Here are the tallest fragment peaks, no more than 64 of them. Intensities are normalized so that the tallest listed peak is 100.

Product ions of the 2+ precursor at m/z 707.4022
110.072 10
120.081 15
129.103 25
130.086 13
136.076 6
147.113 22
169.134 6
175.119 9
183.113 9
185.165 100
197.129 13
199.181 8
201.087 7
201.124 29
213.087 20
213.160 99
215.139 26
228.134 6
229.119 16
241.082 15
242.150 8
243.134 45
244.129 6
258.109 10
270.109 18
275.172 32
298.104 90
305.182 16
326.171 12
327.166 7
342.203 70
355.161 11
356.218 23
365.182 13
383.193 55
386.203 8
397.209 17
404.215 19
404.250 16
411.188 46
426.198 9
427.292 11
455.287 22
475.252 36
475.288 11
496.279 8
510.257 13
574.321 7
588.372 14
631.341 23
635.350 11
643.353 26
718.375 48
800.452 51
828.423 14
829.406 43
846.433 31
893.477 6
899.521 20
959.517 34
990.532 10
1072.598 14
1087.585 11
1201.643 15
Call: VLELIQSGVAEGAK
Confidence in the match: almost certain, 99%
PTMs: none
Chemical formula: C62H108N16O21
Calculated mass: 1412.7875 Da
Share of listed intensity explained: 58%
Bond coverage: 11 of 13
Species: Mus musculus
Precursor neutral mass: 1412.790 Da
Residues the ladder does not order: V1-L2, G12-A13
Assigned peaks:
110.072 10 ?
120.081 15 ?
129.103 25 y1-H2O
130.086 13 y1-NH3
136.076 6 ?
147.113 22 y1
169.134 6 ?
175.119 9 ?
183.113 9 ?
185.165 100 a2
197.129 13 ?
199.181 8 ?
201.087 7 internal AE
201.124 29 y2-NH3
213.087 20 ?
213.160 99 b2
215.139 26 internal LE-CO
228.134 6 internal GVA
229.119 16 ?
241.082 15 ?
242.150 8 internal IQ
243.134 45 internal LE
244.129 6 internal SGV
258.109 10 internal AEG
270.109 18 ?
275.172 32 y3
298.104 90 ?
305.182 16 ?
326.171 12 ?
327.166 7 ?
342.203 70 b3
355.161 11 ?
356.218 23 internal LEL
365.182 13 ?
383.193 55 ?
386.203 8 y4-H2O
397.209 17 ?
404.215 19 y4
404.250 16 ?
411.188 46 ?
426.198 9 ?
427.292 11 a4
455.287 22 b4
475.252 36 y5
475.288 11 ?
496.279 8 ?
510.257 13 ?
574.321 7 y6
588.372 14 ?
631.341 23 y7
635.350 11 ?
643.353 26 ?
718.375 48 y8
800.452 51 ?
828.423 14 y9-H2O
829.406 43 y9-NH3
846.433 31 y9
893.477 6 ?
899.521 20 ?
959.517 34 y10
990.532 10 ?
1072.598 14 y11
1087.585 11 ?
1201.643 15 y12

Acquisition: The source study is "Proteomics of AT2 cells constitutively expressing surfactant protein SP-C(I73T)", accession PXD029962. The sample is from Mus musculus. Recorded for this sample: strain: C57BL/6J; material: isolated lung alveolar type 2 cells; genotype: wild type (WT/CreERT). Enzyme: trypsin. Instrument and fragmentation method: Q Exactive HF, HCD.